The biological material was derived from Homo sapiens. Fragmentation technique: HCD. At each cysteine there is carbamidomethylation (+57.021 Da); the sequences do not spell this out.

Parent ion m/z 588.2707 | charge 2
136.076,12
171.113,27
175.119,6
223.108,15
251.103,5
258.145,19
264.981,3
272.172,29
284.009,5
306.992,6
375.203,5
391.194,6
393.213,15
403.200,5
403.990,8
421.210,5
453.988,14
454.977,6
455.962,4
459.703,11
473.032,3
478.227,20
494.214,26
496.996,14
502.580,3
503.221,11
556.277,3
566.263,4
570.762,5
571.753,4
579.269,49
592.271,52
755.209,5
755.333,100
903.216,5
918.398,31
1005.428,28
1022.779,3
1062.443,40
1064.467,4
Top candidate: LGSYYNSSER - 0.99
Modifications: none
Share of listed intensity explained: 79%
Bonds covered: 8 of 9
Protein: E3 ubiquitin-protein ligase TRIM11 (TRIM11, Q96F44)
Measured neutral mass: 1174.527 Da
Fragment ions:
Imm-Y 136.076
b(2) 171.113
y(1) 175.119
int(SY-CO) 223.108
int(SY) 251.103
b(3) 258.145
y(3) 391.194
a(4) 393.213
b(4)-H2O 403.200
b(4) 421.210
y(7)++ 459.703
y(4) 478.227
y(8)-H2O++ 494.214
y(8)++ 503.221
b(5)-H2O 566.263
parent-H2O++ 579.269
y(5) 592.271
y(6) 755.333
y(7) 918.398
y(8) 1005.428
y(9) 1062.443